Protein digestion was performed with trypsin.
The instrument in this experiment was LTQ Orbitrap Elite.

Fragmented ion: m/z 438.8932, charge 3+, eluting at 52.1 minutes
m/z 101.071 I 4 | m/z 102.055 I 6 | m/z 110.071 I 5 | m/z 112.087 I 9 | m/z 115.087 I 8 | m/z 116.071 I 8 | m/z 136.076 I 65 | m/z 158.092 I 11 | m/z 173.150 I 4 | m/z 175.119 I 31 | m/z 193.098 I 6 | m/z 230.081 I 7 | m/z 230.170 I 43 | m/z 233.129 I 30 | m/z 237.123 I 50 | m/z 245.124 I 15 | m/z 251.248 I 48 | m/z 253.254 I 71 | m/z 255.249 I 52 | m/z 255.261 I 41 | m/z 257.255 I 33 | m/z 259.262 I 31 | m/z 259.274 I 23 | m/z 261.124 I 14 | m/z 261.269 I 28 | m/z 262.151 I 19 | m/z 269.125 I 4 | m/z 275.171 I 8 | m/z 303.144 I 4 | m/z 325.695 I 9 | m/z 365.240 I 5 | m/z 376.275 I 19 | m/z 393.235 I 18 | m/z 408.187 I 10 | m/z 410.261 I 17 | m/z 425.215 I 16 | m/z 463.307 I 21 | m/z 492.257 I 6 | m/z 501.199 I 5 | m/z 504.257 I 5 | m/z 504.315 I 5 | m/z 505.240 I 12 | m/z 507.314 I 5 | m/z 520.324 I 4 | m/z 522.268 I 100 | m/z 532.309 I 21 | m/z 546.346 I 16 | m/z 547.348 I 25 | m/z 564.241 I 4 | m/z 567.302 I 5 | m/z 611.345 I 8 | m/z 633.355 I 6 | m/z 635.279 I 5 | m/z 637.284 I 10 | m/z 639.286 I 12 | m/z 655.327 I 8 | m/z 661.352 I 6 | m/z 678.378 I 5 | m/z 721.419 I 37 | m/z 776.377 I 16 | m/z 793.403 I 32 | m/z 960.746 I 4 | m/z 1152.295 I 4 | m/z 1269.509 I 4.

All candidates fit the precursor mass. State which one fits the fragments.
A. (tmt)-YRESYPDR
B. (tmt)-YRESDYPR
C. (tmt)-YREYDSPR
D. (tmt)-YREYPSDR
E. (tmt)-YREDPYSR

(tmt)-YREDPYSR, labeled E. Matched b and y ions by option: 5 for A, 5 for B, 5 for C, 5 for D and 8 for E.

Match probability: 99%
Ions assigned:
y1+: 175.119
y2+: 262.151
y3+: 425.215
y4+: 522.268
b1+: 393.235
b2++: 275.171
b3+: 678.378
b4+: 793.403
y1-NH3+: 158.092
y2-NH3+: 245.124
y3-NH3+: 408.187
y4-H2O+: 504.257
y4-NH3+: 505.240
b2-NH3+: 532.309
b3-NH3+: 661.352
b4-NH3+: 776.377
a1+: 365.240
imm(E): 102.055
imm(R-NH3): 112.087
imm(Y): 136.076
cleaved tag: 230.170